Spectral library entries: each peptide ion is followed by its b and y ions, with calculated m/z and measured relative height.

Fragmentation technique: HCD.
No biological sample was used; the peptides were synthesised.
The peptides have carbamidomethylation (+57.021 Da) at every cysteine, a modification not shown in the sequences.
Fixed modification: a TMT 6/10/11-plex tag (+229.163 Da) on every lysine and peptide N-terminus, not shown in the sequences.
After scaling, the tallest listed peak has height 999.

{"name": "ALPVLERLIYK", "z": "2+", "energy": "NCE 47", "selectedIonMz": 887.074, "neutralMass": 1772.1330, "ms2": [[301.207,999,"b1"],[376.276,210,"y1"],[414.291,539,"b2"],[511.344,70,"b3"],[539.339,140,"y2"],[610.413,190,"b4"],[652.423,60,"y3"],[723.497,60,"b5"],[765.507,40,"y4"],[852.539,50,"b6"],[921.608,50,"y5"],[1359.856,50,"y9"]]}

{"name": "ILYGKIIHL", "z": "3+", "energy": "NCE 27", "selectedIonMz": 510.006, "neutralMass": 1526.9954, "ms2": [[269.161,350,"y2"],[343.254,10,"b1"],[382.245,30,"y3"],[456.338,10,"b2"],[495.329,10,"y4"],[517.344,210,"b5 2+"],[573.886,430,"b6 2+"],[593.381,10,"y8 2+"],[630.428,999,"b7 2+"],[698.958,30,"b8 2+"]]}

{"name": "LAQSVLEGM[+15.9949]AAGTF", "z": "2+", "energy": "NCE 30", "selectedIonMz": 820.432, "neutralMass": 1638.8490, "ms2": [[166.086,205,"y1"],[267.134,141,"y2"],[324.155,38,"y3"],[343.254,115,"b1"],[395.193,38,"y4"],[414.291,141,"b2"],[542.350,167,"b3"],[629.382,205,"b4"],[728.450,999,"b5"],[841.534,781,"b6"],[970.577,704,"b7"],[1027.599,449,"b8"],[1174.634,205,"b9"],[1245.671,218,"b10"],[1316.708,154,"b11"],[1373.730,26,"b12"]]}

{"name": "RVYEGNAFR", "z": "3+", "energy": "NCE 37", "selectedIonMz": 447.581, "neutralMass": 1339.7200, "ms2": [[175.119,909,"y1"],[193.639,150,"b1 2+"],[243.174,30,"b2 2+"],[322.187,160,"y2"],[386.271,120,"b1"],[389.226,90,"b4 2+"],[393.224,180,"y3"],[417.737,180,"b5 2+"],[474.759,999,"b6 2+"],[507.267,160,"y4"],[510.277,260,"b7 2+"],[564.289,689,"y5"],[583.811,110,"b8 2+"],[648.403,30,"b3"],[693.331,300,"y6"],[834.467,110,"b5"],[856.395,240,"y7"],[948.510,240,"b6"],[955.463,150,"y8"],[1019.547,80,"b7"]]}

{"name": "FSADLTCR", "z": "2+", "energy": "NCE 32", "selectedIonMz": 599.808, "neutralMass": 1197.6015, "ms2": [[175.119,312,"y1"],[377.239,187,"b1"],[464.271,62,"b2"],[535.308,62,"b3"],[549.281,874,"y4"],[650.335,999,"b4"],[763.419,250,"b5"],[822.377,187,"y7"],[864.466,187,"b6"],[1024.497,62,"b7"]]}

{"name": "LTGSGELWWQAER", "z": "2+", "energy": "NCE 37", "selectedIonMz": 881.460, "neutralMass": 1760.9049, "ms2": [[175.119,899,"y1"],[304.162,90,"y2"],[343.254,809,"b1"],[375.199,190,"y3"],[444.302,260,"b2"],[501.323,130,"b3"],[503.257,170,"y4"],[588.355,160,"b4"],[645.377,140,"b5"],[689.337,230,"y5"],[774.419,989,"b6"],[875.416,200,"y6"],[887.504,999,"b7"],[988.500,340,"y7"],[1073.583,529,"b8"],[1117.542,50,"y8"],[1174.564,150,"y9"],[1259.662,100,"b9"],[1261.596,110,"y10"],[1318.617,330,"y11"],[1387.721,50,"b10"],[1419.665,609,"y12"],[1458.758,40,"b11"],[1587.800,140,"b12"]]}

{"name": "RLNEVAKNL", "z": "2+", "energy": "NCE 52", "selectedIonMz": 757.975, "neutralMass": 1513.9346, "ms2": [[371.724,91,"b4 2+"],[386.271,999,"b1"],[387.258,159,"y5 2+"],[499.355,272,"b2"],[603.403,182,"y3"],[613.398,295,"b3"],[674.440,136,"y4"],[742.441,409,"b4"],[841.509,114,"b5"],[912.546,250,"b6"]]}

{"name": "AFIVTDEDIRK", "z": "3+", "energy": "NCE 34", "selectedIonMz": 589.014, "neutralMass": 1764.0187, "ms2": [[266.692,20,"y2 2+"],[301.207,140,"b1"],[323.234,999,"y3 2+"],[376.276,180,"y1"],[380.748,50,"y4 2+"],[445.269,210,"y5 2+"],[448.276,210,"b2"],[502.782,10,"y6 2+"],[553.306,10,"y7 2+"],[561.360,240,"b3"],[602.840,30,"y8 2+"],[645.461,50,"y3"],[659.382,40,"y9 2+"],[660.428,150,"b4"],[695.382,10,"b10 2+"],[732.917,60,"y10 2+"],[760.488,10,"y4"],[761.476,40,"b5"],[876.503,140,"b6"],[889.530,20,"y5"],[1004.557,20,"y6"],[1005.545,30,"b7"],[1105.605,50,"y7"],[1120.572,200,"b8"],[1204.673,50,"y8"],[1317.758,10,"y9"]]}

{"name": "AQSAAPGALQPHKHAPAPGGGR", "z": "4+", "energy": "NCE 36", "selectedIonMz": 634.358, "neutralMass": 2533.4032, "ms2": [[175.119,200,"y1"],[301.207,40,"b1"],[429.266,70,"b2"],[443.236,100,"y5"],[470.935,130,"y12 3+"],[514.273,40,"y6"],[516.298,90,"b3"],[551.316,40,"y14 3+"],[587.335,340,"b4"],[588.844,90,"y10 2+"],[611.326,669,"y7"],[618.356,150,"b14 3+"],[626.353,170,"y17 3+"],[642.035,190,"b15 3+"],[657.373,200,"y11 2+"],[658.372,669,"b5"],[682.363,120,"y8"],[705.899,999,"y12 2+"],[769.929,60,"y13 2+"],[812.446,130,"b7"],[819.422,180,"y9"],[826.471,70,"y14 2+"],[861.989,40,"y15 2+"],[883.484,280,"b8"],[890.500,120,"y16 2+"],[939.026,190,"y17 2+"],[996.568,140,"b9"],[1124.626,120,"b10"]]}

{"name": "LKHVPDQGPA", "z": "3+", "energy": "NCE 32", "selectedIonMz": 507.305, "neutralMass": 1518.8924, "ms2": [[187.108,579,"y2"],[244.129,200,"y3"],[343.254,10,"b1"],[350.760,30,"b2 2+"],[372.188,20,"y4"],[419.289,410,"b3 2+"],[468.823,999,"b4 2+"],[517.350,30,"b5 2+"],[574.863,579,"b6 2+"],[584.267,60,"y6"],[638.893,370,"b7 2+"],[667.403,709,"b8 2+"],[700.512,10,"b2"],[837.571,30,"b3"],[936.639,60,"b4"],[1177.653,10,"y9"]]}

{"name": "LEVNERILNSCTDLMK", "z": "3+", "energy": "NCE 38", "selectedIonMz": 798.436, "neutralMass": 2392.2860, "ms2": [[343.254,420,"b1"],[376.276,999,"y1"],[472.297,310,"b2"],[485.780,190,"b6 2+"],[507.316,310,"y2"],[571.365,190,"b3"],[620.400,559,"y3"],[685.408,250,"b4"],[699.401,50,"b10 2+"],[735.427,180,"y4"],[779.416,80,"b11 2+"],[790.429,150,"y11 2+"],[814.451,120,"b5"],[836.475,150,"y5"],[887.454,839,"b13 2+"],[943.996,120,"b14 2+"],[961.505,140,"y14 2+"],[970.552,70,"b6"],[1009.516,60,"b15 2+"],[1026.027,100,"y15 2+"],[1083.538,100,"y7"]]}

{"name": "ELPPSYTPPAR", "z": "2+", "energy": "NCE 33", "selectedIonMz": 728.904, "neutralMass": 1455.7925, "ms2": [[175.119,200,"y1"],[343.209,20,"y3"],[359.213,999,"b1"],[440.262,230,"y4"],[444.732,40,"y8 2+"],[472.297,939,"b2"],[493.259,220,"y9 2+"],[541.309,40,"y5"],[569.350,80,"b3"],[704.373,30,"y6"],[753.434,70,"b5"],[791.405,30,"y7"],[888.457,160,"y8"],[916.498,70,"b6"],[985.510,729,"y9"],[1017.545,130,"b7"],[1098.594,160,"y10"],[1282.688,20,"b10"]]}

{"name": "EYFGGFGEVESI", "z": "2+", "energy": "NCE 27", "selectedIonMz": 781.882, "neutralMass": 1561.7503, "ms2": [[132.102,160,"y1"],[219.134,480,"y2"],[348.177,130,"y3"],[359.213,40,"b1"],[447.245,40,"y4"],[522.276,70,"b2"],[633.309,20,"y6"],[669.345,120,"b3"],[726.366,100,"b4"],[783.387,320,"b5"],[930.456,509,"b6"],[987.477,240,"b7"],[1116.520,999,"b8"],[1215.588,410,"b9"],[1344.631,280,"b10"]]}

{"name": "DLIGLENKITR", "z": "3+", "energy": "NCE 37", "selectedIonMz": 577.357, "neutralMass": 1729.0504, "ms2": [[175.119,749,"y1"],[276.167,120,"y2"],[345.197,529,"b1"],[373.758,70,"y4 2+"],[389.251,80,"y3"],[430.779,539,"y5 2+"],[458.281,569,"b2"],[495.301,60,"y6 2+"],[551.843,110,"y7 2+"],[580.353,450,"y8 2+"],[628.387,999,"b4"],[636.896,390,"y9 2+"],[671.411,979,"b8 2+"],[693.438,949,"y10 2+"],[727.953,440,"b9 2+"],[741.471,390,"b5"],[746.509,30,"y4"],[778.477,779,"b10 2+"],[860.552,100,"y5"],[870.513,400,"b6"],[984.556,90,"b7"],[989.594,130,"y6"],[1102.678,50,"y7"],[1159.700,390,"y8"],[1272.784,80,"y9"]]}